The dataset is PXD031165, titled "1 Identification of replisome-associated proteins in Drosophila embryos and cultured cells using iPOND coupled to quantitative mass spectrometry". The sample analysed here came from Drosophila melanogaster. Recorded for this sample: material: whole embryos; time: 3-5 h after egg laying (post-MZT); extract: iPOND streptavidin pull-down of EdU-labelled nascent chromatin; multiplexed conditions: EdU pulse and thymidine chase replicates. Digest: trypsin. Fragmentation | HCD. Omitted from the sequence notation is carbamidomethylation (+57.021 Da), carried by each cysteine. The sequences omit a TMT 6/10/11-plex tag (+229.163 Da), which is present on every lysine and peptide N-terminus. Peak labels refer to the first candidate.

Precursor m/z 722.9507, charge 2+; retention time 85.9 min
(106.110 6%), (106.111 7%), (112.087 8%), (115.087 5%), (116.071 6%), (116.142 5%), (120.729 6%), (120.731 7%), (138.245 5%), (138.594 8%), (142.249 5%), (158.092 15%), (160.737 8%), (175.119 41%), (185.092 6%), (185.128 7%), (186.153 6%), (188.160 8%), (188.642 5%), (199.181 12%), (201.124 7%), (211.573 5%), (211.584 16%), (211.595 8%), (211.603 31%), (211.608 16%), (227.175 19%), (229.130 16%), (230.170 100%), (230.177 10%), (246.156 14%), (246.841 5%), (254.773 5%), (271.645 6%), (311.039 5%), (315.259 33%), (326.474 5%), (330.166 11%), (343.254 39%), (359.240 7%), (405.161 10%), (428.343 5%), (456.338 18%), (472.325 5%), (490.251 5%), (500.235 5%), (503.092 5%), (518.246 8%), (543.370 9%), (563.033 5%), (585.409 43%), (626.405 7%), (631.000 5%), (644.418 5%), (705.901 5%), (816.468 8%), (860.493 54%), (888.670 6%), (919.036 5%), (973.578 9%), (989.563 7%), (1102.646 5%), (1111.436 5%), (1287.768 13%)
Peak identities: 175.119: y1 +R | 246.156: y2 +A | 359.240: y3 +I | 472.325: y4 +L | 585.409: y5 +L | 989.563: y9 | 1102.646: y10 +I | 343.254: b1 +L | 456.338: b2 +I | 543.370: b3 +S | 644.418: b4 +T | 860.493: b6 +TD | 973.578: b7 +L | 158.092: y1-NH3 | 229.130: y2-NH3 | 626.405: b4-H2O | 315.259: a1 | 428.343: a2 | 185.128: internal-IA | 199.181: internal-LL-CO | 201.124: internal-IS | 227.175: internal-LL | 330.166: internal-TDL | 405.161: internal-STTD | 112.087: imm. R-NH3 | 230.170: intact tag
Best hit: LISTTDLLIAR
Match probability: 99%
Mods: only the fixed ones; Precursor mass error: +0.3 ppm; Share of listed intensity explained: 65%; Backbone bonds with an ion: 9 of 10; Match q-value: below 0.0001; Precursor neutral mass: 1443.887 Da